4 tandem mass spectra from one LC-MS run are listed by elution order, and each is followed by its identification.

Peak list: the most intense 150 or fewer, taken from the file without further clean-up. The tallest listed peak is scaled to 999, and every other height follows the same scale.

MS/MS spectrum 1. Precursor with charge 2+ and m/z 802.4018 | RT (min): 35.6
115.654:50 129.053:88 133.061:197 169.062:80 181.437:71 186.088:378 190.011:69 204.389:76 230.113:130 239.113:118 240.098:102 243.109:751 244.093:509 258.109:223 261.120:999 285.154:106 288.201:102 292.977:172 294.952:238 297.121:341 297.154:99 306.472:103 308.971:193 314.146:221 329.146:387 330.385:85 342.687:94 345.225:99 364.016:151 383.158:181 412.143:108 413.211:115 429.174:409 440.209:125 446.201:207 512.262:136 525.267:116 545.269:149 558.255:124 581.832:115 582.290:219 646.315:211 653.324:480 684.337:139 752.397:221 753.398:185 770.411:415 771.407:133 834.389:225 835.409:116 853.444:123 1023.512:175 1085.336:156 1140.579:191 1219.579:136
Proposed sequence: QEAAASLVTSTVGQQN - high
Modifications: none | Theoretical neutral mass: 1602.7849 Da | Mass error: +2.6 ppm | Share of listed intensity explained: 63% | Neutral mass: 1602.789 Da
Annotation:
- 133.061: y1
- 261.120: y2
- 446.201: y4
- 545.269: y5
- 646.315: y6
- 834.389: y8
- 258.109: b2
- 329.146: b3
- 558.255: b6
- 770.411: b8
- 243.109: y2-18
- 244.093: y2-17
- 429.174: y4-17
- 240.098: b2-18
- 383.158: b4-17
- 653.324: b7-18
- 752.397: b8-18
- 853.444: b9-18
- 230.113: a2
- 186.088: int GQ
- 285.154: int VGQ
- 314.146: int GQQ
- 753.398: b8-18 M+1
- 771.407: b8 M+1

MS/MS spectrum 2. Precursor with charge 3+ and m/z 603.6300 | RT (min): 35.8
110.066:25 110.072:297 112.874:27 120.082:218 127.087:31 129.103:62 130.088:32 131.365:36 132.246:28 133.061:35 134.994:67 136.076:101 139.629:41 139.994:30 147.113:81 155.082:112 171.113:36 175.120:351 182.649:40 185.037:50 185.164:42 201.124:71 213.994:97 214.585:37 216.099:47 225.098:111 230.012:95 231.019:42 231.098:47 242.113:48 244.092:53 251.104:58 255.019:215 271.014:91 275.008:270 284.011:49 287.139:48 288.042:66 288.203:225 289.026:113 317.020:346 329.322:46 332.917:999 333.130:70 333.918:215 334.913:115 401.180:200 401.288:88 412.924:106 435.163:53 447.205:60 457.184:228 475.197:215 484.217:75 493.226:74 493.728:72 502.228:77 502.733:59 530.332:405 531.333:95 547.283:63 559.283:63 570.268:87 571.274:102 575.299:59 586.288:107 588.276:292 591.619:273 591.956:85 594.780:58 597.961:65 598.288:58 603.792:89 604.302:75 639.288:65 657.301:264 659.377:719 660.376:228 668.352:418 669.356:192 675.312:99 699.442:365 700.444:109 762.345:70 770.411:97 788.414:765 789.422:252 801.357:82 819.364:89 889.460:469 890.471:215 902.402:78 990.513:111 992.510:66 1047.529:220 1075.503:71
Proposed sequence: HSYSLSSGTTEEELLR - high
Modifications: none | Theoretical neutral mass: 1807.8588 Da | Mass error: +5.2 ppm | Share of listed intensity explained: 51% | Neutral mass: 1807.868 Da
Annotation:
- 175.120: y1
- 288.203: y2
- 401.288: y3
- 530.332: y4
- 659.377: y5
- 788.414: y6
- 889.460: y7
- 990.513: y8
- 1047.529: y9
- 225.098: b2
- 475.197: b4
- 588.276: b5
- 675.312: b6
- 762.345: b7
- 819.364: b8
- 770.411: y6-18
- 559.283: y10-17(2+)
- 457.184: b4-18
- 570.268: b5-18
- 657.301: b6-18
- 801.357: b8-18
- 401.180: b8-18(2+)
- 902.402: b9-18
- 502.228: b10-18(2+)
- 597.961: p-17(3+)
- 201.124: int SL
- 231.098: int TE
- 251.104: int SY
- 110.072: immonium H
- 136.076: immonium Y
- 502.733: b10-18(2+) M+1
- 531.333: y4 M+1
- 660.376: y5 M+1
- 789.422: y6 M+1
- 890.471: y7 M+1

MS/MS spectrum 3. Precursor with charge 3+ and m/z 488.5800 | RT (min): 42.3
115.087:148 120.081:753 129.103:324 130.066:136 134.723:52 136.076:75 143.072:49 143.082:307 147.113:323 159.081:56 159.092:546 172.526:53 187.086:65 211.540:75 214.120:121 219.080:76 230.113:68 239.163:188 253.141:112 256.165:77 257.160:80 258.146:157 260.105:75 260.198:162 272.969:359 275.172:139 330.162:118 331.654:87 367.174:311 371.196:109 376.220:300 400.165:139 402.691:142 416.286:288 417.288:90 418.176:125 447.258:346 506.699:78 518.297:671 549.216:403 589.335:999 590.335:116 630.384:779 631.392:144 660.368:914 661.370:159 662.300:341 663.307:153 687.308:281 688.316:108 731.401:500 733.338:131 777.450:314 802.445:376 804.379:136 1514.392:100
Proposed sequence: MSGMAALAAAAAATQK - fairly high
Modifications: none | Theoretical neutral mass: 1462.7272 Da | Mass error: -6.2 ppm | Share of listed intensity explained: 56% | Neutral mass: 1462.718 Da
Annotation:
- 147.113: y1
- 275.172: y2
- 376.220: y3
- 447.258: y4
- 518.297: y5
- 589.335: y6
- 660.368: y7
- 731.401: y8
- 802.445: y9
- 219.080: b2
- 549.216: b6
- 662.300: b7
- 733.338: b8
- 804.379: b9
- 129.103: y1-18
- 257.160: y2-18
- 258.146: y2-17
- 115.087: int AA-28
- 143.082: int AA
- 214.120: int AAA
- 230.113: int TQ
- 256.165: int AAL
- 260.105: int GMA
- 590.335: y6 M+1
- 661.370: y7 M+1
- 663.307: b7 M+1

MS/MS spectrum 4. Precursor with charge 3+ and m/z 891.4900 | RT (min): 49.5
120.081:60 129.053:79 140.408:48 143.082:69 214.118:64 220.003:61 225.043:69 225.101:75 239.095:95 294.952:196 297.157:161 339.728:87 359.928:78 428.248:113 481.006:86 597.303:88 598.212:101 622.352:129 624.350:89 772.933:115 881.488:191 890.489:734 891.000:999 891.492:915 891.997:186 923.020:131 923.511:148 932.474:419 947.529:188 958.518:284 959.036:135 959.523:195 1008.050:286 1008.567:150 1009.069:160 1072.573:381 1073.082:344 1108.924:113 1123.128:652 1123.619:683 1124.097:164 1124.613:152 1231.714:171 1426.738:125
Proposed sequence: AAATLTEVANGIESLGVKPDLPPPPSK - fairly high
Modifications: none | Theoretical neutral mass: 2671.4432 Da | Mass error: +1.8 ppm | Share of listed intensity explained: 40% | Neutral mass: 2671.448 Da
Annotation:
- 622.352: y6
- 947.529: y9
- 1231.714: y12
- 923.020: y18(2+)
- 958.518: y19(2+)
- 1008.050: y20(2+)
- 1072.573: y21(2+)
- 143.082: b2
- 214.118: b3
- 428.248: b5
- 1123.128: b23(2+)
- 297.157: b4-18
- 891.492: p(3+)
- 1073.082: y21(2+) M+1

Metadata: The analysed material came from Homo sapiens. The spectra were recorded with HCD fragmentation.